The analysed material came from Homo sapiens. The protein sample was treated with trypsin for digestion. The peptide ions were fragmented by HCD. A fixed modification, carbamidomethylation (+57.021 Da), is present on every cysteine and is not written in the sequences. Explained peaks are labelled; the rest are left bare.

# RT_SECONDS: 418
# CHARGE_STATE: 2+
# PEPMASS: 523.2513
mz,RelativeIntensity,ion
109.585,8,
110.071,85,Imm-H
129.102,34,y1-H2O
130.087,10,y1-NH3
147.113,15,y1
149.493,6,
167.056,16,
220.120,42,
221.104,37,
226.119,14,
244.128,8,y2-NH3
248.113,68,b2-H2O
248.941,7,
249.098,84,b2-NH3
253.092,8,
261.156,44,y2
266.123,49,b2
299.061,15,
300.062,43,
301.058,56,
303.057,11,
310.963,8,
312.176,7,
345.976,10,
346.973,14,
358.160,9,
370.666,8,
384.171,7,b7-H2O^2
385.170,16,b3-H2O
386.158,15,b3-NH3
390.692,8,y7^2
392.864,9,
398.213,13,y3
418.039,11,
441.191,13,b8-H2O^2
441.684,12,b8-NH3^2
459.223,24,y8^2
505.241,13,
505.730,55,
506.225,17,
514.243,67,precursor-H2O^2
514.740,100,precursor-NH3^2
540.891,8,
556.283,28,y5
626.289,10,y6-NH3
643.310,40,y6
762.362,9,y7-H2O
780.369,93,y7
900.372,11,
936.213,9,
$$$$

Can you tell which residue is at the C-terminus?
Lysine, symbol K.

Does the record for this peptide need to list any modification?
Modifications to report: none.

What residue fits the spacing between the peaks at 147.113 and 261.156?
A gap of 114.043 fits asparagine (N), residue mass 114.043.

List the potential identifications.
QHHSSAHNK
Posterior probability: 0.99
Could also be: none

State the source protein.
TP53-binding protein 1 (TP53BP1, Q12888), residues 1902 to 1910.